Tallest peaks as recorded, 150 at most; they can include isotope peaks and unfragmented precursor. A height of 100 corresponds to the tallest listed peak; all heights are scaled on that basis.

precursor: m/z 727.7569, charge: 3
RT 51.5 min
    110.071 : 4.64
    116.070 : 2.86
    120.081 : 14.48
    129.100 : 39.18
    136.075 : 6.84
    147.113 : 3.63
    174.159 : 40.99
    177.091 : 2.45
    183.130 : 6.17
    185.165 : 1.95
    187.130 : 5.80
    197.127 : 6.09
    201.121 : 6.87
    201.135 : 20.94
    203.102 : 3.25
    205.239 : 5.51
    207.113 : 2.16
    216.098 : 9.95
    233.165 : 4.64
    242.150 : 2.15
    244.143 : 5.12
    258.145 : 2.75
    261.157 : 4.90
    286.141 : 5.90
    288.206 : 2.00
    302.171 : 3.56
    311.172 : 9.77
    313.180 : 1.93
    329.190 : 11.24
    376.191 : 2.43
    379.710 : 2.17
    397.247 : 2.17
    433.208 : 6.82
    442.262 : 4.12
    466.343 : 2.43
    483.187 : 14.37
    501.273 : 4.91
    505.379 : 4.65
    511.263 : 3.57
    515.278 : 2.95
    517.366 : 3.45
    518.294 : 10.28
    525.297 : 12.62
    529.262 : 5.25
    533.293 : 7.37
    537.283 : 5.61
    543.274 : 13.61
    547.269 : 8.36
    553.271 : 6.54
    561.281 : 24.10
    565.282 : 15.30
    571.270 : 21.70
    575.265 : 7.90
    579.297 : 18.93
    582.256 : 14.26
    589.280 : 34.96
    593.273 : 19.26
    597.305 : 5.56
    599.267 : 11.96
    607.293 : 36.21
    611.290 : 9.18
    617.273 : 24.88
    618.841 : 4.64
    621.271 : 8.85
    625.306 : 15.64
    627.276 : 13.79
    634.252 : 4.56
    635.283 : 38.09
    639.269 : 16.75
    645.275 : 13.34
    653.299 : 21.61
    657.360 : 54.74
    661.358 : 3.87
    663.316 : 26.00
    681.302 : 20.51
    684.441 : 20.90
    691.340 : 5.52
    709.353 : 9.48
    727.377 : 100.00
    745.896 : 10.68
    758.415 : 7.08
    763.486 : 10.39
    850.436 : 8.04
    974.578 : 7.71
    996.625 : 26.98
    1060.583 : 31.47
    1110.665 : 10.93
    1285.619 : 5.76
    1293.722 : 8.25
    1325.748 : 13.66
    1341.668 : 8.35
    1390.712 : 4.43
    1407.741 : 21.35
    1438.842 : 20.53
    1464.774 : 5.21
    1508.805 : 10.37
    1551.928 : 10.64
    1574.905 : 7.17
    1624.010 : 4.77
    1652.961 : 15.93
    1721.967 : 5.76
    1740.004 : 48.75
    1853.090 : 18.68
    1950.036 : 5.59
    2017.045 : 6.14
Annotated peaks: 684.441 [y6], 996.625 [y9 +PSK], 1110.665 [y10 +N], 1325.748 [y12 +SQ], 1438.842 [y13 +L], 1551.928 [y14 +L], 1652.961 [y15 +T], 1740.004 [y16 +S], 1853.090 [y17 +L], 201.121 [b2 +LS], 442.262 [b4 +QL], 311.172 [b3-H2O]
Sequence: LSQLSTLLSQNPSKPLSLVR, probability 99%
Mass error: -1.8 ppm | Explained intensity: 16% | Backbone bonds with an ion: 10 of 19 | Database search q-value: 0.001 | Measured neutral mass: 2180.249 Da | Order not fixed by the main ion series: L1-S2, S9-Q10, P12-K14, P15-R20

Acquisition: Peptides were generated by digestion with trypsin.